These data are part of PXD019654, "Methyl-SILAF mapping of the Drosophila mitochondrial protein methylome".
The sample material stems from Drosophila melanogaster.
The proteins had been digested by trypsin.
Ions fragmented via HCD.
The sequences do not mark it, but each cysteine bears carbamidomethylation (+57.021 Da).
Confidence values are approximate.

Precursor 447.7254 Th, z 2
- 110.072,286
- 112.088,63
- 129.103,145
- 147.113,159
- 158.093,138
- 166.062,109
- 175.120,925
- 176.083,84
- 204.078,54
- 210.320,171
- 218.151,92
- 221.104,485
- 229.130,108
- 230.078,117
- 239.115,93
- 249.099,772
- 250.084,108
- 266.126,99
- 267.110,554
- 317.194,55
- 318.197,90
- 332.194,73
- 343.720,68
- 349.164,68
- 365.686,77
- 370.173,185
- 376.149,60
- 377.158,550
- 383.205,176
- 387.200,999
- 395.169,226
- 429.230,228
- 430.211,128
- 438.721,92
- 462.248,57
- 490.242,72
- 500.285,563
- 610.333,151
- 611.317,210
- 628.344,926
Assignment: EHQIPDR
Probability correct: 99%
PTMs: none; Molecular formula: C37H59N13O13; Precursor mass error: +0.8 ppm; Share of listed intensity explained: 74%; Bond coverage: 5 of 6; Protein match: Glutamate dehydrogenase, mitochondrial (Gdh, P54385); Specificity: one end was not made by the enzyme; Residues the ladder does not order: P5-D6
Labelled peaks: [(387.200, "y3"), (628.344, "y5"), (175.120, "y1"), (249.099, "b2-H2O"), (500.285, "y4"), (267.110, "b2"), (377.158, "b3-H2O"), (110.072, "Imm-H"), (395.169, "b3"), (611.317, "y5-NH3"), (370.173, "y3-NH3"), (383.205, "y6 2+"), (610.333, "y5-H2O"), (158.093, "y1-NH3"), (266.126, "HQ internal"), (239.115, "a2"), (438.721, "p-H2O 2+"), (490.242, "b4-H2O"), (112.088, "Imm-R-NH3")]